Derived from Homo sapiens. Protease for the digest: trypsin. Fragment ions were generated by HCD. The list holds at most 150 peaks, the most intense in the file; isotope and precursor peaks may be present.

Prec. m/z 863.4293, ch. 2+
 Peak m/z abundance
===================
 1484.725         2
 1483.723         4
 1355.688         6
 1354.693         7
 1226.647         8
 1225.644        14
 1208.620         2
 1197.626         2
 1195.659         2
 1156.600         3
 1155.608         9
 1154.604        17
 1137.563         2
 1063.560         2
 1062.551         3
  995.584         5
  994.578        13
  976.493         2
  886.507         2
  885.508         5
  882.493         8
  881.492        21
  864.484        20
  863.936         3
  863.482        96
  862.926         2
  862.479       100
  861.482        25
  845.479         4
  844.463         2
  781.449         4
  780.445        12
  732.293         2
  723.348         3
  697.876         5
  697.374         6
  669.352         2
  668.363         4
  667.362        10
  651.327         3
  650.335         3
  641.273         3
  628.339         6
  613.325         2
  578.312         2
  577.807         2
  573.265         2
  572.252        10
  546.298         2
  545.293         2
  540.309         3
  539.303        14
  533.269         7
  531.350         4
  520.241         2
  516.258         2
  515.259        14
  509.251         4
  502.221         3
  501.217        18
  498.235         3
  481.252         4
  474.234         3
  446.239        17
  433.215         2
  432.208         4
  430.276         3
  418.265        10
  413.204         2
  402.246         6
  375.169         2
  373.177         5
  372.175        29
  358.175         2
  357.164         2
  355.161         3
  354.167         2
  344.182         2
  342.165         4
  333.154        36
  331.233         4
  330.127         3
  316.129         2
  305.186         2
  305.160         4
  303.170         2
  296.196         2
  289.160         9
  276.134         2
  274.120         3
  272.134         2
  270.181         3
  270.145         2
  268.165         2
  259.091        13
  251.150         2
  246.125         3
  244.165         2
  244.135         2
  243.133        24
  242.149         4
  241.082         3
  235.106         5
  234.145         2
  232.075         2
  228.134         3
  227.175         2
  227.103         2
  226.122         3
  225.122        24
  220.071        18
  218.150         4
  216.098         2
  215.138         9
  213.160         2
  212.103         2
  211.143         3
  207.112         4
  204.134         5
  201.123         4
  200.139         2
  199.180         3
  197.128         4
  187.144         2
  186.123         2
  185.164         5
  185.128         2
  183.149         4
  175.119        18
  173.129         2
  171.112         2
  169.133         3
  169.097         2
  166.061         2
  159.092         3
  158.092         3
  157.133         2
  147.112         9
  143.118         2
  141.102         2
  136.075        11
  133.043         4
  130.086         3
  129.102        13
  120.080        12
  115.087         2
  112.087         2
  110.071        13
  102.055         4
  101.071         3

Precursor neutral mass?
Applying (m/z − 1.00728) × 2 yields 1724.844 Da.

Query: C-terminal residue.
R, arginine.

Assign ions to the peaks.
175.119 -> y1 +R, 289.160 -> y2 +N, 402.246 -> y3 +L, 539.303 -> y4 +H, 667.362 -> y5 +Q, 780.445 -> y6 +L, 881.492 -> y7 +T, 994.578 -> y8 +L, 1154.604 -> y9 +C(+57.02), 577.807 -> y9(2+), 1225.644 -> y10 +A, 613.325 -> y10(2+), 1354.693 -> y11 +E, 1483.723 -> y12 +E, 243.133 -> b2 +(+42.01)-SI, 372.175 -> b3 +E, 501.217 -> b4 +E, 572.252 -> b5 +A, 158.092 -> y1-NH3, 272.134 -> y2-NH3, 650.335 -> y5-NH3, 1208.620 -> y10-NH3, 225.122 -> b2-H2O, 354.167 -> b3-H2O, 102.055 -> a1, 215.138 -> a2, 344.182 -> a3, 200.139 -> internal LN-CO, 228.134 -> internal LN, 232.075 -> internal AC(+57.02), 241.082 -> internal EE-H2O, 242.149 -> internal LQ, 246.125 -> internal C(+57.02)L-CO, 251.150 -> internal HL, 259.091 -> internal EE, 274.120 -> internal C(+57.02)L, 330.127 -> internal EEA, 375.169 -> internal C(+57.02)LT, 101.071 -> Imm-Q, 110.071 -> Imm-H, 112.087 -> Imm-R-NH3, 133.043 -> Imm-C(cam), 244.135 -> b2 isotope, 373.177 -> b3 isotope, 502.221 -> b4 isotope, 540.309 -> y4 isotope, 578.312 -> y9(2+) isotope, 668.363 -> y5 isotope, 781.449 -> y6 isotope, 882.493 -> y7 isotope, 995.584 -> y8 isotope, 1155.608 -> y9 isotope, 1226.647 -> y10 isotope, 1355.688 -> y11 isotope, 1484.725 -> y12 isotope

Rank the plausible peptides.
(+42.01)-SIEEAC(+57.02)LTLQHLNR
ID confidence: secure, 99%

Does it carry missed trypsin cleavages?
No, none.

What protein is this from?
Microtubule-associated protein 1A (MAP1A, P78559), residues 155 to 168.

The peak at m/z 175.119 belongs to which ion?
The annotation at m/z 175.119 is y1, which stands for the last residue (R), charge 1+.